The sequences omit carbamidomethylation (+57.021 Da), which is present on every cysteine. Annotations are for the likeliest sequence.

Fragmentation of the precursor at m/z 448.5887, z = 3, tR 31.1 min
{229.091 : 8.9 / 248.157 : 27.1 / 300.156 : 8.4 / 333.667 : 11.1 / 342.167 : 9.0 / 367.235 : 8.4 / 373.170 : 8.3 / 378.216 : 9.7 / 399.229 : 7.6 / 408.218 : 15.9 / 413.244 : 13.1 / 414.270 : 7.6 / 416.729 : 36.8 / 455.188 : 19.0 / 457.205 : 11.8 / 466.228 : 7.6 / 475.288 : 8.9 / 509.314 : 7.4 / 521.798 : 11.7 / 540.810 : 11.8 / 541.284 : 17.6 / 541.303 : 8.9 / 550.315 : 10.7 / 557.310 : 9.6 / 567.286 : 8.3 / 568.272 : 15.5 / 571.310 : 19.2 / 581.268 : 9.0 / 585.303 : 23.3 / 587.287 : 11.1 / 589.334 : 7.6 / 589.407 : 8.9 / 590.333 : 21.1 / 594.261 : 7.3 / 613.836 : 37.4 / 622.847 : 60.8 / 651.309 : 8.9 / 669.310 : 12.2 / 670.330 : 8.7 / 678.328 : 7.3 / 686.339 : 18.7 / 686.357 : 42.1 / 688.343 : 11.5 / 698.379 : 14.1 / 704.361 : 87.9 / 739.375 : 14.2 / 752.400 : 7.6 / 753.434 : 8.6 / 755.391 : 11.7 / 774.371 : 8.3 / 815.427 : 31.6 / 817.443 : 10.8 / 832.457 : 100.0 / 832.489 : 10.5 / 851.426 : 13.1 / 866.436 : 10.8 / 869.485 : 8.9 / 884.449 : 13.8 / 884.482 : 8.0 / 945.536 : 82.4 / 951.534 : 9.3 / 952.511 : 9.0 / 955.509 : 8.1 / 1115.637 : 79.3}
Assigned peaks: y2 248.157, y4 475.288, y5 589.334, y6 704.361, y7 832.457, y7²⁺ 416.729, y8 945.536, y10 1115.637, y11²⁺ 622.847, b4 399.229, b7²⁺ 378.216, b8 869.485, y5-H2O 571.310, y6-H2O 686.339, y7-NH3 815.427, y7-NH3²⁺ 408.218, y11-H2O²⁺ 613.836, b11-H2O²⁺ 590.333, internal-EGL 300.156, internal-DNNL 457.205
Call: VEGLIKDNNLTK
Probability correct: 99%
Next best: none
Modified residues: none
Molecular formula: C58H102N16O20
Theoretical neutral mass: 1342.7456 Da
Bond coverage: 8 of 11
Source protein: Outer membrane protein assembly factor BamA (BKM63_09440, A0A1J7BTF1)
Protein positions: 151-162
Taxon: Flavobacterium johnsoniae
Precursor neutral mass: 1342.744 Da
Order taken from the database: G3-L4, N9-L10, T11-K12

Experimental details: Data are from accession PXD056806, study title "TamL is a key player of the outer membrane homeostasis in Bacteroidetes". Organism: Flavobacterium johnsoniae. The proteins were cleaved with trypsin. Note that the instrument was timsTOF Pro.